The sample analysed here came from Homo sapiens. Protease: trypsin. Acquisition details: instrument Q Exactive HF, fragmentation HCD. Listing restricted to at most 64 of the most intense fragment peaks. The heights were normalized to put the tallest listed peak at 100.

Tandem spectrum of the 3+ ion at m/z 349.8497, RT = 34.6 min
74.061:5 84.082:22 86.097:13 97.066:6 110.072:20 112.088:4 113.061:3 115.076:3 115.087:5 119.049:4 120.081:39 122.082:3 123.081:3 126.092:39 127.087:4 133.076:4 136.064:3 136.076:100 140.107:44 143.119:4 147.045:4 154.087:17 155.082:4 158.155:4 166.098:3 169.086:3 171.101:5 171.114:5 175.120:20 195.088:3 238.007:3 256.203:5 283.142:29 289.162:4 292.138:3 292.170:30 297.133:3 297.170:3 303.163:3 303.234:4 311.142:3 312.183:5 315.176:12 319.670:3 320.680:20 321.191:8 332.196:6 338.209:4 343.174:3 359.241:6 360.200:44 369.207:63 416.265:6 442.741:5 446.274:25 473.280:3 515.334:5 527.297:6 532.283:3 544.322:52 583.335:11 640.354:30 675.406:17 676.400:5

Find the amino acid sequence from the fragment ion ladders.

Since the precursor at m/z 349.8497 has charge 3+, its neutral mass is 1046.527 Da.

y series, read from the C-terminus, beginning at water plus a proton (19.018):
y1 175.120: +156.102 = R
y(n) 359.241: +184.121 = a gap (could be A + L/I, in either order)
y(n) 446.274: +87.033 = S
y(n) 583.335: +137.061 = H
y(n) 640.354: +57.019 = G
What remains between the final y ion and the whole peptide (MH+)? 407.18 = a gap (residues unknown)

Sequence with mass gaps: <gap 407.18>GHS<gap 184.121>R.

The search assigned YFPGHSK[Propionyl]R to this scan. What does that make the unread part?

YFP weighs 407.185, for the gap of 407.18.
K[Propionyl] weighs 184.121, for the gap of 184.121.
Peptide mass: 1046.530 Da (calculated).

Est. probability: 90%
Matched peaks: y1 = 175.12, y2 = 359.24, y3 = 446.27, y4 = 583.34, y4(2+) = 292.17, y5 = 640.35, y5(2+) = 320.68, y6(2+) = 369.21, y7(2+) = 442.74, b2 = 311.14, y6-H2O(2+) = 360.20, a2 = 283.14, internal PG-CO = 127.09, internal PG = 155.08, internal GH = 195.09, imm(H) = 110.07, imm(R-NH3) = 112.09, imm(F) = 120.08, imm(Y) = 136.08